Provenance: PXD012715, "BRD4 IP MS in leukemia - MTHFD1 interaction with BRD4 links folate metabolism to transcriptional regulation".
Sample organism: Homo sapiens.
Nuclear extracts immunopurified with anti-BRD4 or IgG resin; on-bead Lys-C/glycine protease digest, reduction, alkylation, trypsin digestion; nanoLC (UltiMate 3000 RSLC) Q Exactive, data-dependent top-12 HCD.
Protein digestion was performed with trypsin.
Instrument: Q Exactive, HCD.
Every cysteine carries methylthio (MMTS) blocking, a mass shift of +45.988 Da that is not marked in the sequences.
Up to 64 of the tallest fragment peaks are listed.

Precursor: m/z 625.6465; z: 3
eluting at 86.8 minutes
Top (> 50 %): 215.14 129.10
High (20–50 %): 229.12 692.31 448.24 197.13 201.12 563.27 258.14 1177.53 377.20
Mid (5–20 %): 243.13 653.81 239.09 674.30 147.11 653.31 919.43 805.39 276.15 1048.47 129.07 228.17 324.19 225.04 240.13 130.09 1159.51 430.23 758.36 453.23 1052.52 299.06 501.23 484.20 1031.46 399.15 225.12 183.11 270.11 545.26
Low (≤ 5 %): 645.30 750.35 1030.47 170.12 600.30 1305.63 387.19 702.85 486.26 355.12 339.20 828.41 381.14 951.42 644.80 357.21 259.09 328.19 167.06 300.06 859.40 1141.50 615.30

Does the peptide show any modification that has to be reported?
No reportable modification.

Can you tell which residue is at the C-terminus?
K, that is, lysine.

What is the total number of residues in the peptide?
It has 16 residues.

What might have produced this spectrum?
EIVEVKEENIEDATEK
Certainty: confident, 99%

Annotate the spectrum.
215.14 = a2+, 129.10 = y1-H2O+, 229.12 = int VE, 692.31 = y6+, 448.24 = y4+, 201.12 = int VE-CO, 563.27 = y5+, 258.14 = y2-H2O+, 1177.53 = y10+, 377.20 = y3+, 243.13 = b2+, 653.81 = y11++ 13C, 674.30 = y6-H2O+, 147.11 = y1+, 653.31 = y11++, 919.43 = y8+, 805.39 = y7+, 276.15 = y2+, 1048.47 = y9+, 228.17 = int VK, 324.19 = b3-H2O+, 130.09 = y1-NH3+, 1159.51 = y10-H2O+, 430.23 = y4-H2O+, 758.36 = y13-H2O++, 453.23 = b4-H2O+, 1052.52 = b9-H2O+, 501.23 = int KEEN, 1031.46 = y9-NH3+, 225.12 = b2-H2O+, 545.26 = y5-H2O+, 645.30 = y11-NH3++ 13C, 1030.47 = y9-H2O+, 1305.63 = y11+, 387.19 = int KEE, 702.85 = y12++, 486.26 = int EVKE, 339.20 = int EVK-H2O, 644.80 = y11-NH3++, 357.21 = int EVK, 259.09 = int EE, 328.19 = int VEV

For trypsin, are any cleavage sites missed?
The sequence shows 1: after K6.

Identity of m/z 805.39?
Ion y7+ is the peak at m/z 805.39: the last 7 residues (IEDATEK), charge 1+.